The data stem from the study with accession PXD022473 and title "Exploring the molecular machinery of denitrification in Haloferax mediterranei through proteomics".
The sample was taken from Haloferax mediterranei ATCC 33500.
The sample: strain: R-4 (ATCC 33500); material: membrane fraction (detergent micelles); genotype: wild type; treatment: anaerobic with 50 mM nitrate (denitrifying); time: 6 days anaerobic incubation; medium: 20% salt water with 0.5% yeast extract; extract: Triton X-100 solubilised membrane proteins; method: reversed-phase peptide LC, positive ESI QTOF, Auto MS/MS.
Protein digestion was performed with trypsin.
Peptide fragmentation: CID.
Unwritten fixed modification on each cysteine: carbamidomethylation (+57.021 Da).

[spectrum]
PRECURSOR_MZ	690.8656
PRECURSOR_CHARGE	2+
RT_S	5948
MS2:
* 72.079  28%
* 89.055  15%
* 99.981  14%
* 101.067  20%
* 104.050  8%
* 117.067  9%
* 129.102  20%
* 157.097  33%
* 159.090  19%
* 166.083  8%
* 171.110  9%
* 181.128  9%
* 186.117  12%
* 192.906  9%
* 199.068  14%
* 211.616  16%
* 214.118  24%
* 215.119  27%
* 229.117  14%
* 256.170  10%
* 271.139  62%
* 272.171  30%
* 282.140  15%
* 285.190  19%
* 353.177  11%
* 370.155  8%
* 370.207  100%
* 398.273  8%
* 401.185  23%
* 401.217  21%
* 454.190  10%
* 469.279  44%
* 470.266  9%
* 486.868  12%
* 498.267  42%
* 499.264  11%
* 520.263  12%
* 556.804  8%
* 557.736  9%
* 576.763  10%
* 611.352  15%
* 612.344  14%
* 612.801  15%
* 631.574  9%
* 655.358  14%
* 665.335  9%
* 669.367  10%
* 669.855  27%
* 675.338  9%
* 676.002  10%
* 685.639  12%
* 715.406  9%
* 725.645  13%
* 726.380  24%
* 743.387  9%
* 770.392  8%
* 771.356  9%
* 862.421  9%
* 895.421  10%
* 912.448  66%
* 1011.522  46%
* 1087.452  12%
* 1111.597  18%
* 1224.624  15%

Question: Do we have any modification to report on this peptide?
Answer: Yes, report carbamylation on the N-terminus.

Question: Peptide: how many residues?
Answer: The peptide is 12 residues long.

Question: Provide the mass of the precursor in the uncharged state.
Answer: 1379.717 Da = 2 × (m/z − 1.00728).

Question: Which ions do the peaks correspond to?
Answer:
| m/z | ion |
|---|---|
| 72.079 | Imm-V |
| 129.102 | a1 |
| 157.097 | b1 |
| 159.090 | Imm-W |
| 214.118 | b2 |
| 229.117 | int. DL |
| 271.139 | b3 |
| 272.171 | y2 |
| 370.207 | b4 |
| 401.185 | int. VWD |
| 401.217 | y3 |
| 469.279 | b5 |
| 498.267 | y4 |
| 611.352 | y5 |
| 655.358 | b6 |
| 726.380 | y6 |
| 770.392 | b7 |
| 895.421 | y7-NH3 |
| 912.448 | y7 |
| 1011.522 | y8 |
| 1224.624 | y11 |

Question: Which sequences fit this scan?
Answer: (carb)-LGGVVWDLPEPR
Estimated confidence: 0.90
Competing matches: nothing close